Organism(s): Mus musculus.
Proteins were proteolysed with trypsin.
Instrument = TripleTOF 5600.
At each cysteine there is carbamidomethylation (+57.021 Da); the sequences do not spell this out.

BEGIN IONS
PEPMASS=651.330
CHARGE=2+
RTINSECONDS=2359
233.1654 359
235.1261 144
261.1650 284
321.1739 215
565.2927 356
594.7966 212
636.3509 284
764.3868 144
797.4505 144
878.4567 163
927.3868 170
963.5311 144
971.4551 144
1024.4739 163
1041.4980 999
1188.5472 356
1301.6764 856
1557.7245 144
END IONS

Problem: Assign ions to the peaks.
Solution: a(2) 233.1654, y(3) 321.1739, y(5) 565.2927, y(10) 2+ 594.7966, y(6) 636.3509, y(7) 764.3868, y(8) 878.4567, y(9)-NH3 1024.4739, y(9) 1041.4980, y(10) 1188.5472

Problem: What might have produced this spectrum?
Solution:
#1 IFYNQAIMSSK, 99%

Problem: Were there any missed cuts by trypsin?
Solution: No.

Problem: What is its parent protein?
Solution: Methylcrotonoyl-CoA carboxylase beta chain, mitochondrial (Mccc2, Q3ULD5), residues 194 to 204.

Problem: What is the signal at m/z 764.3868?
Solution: m/z 764.3868, ion y(7), the last 7 residues (QAIMSSK), charge 1+.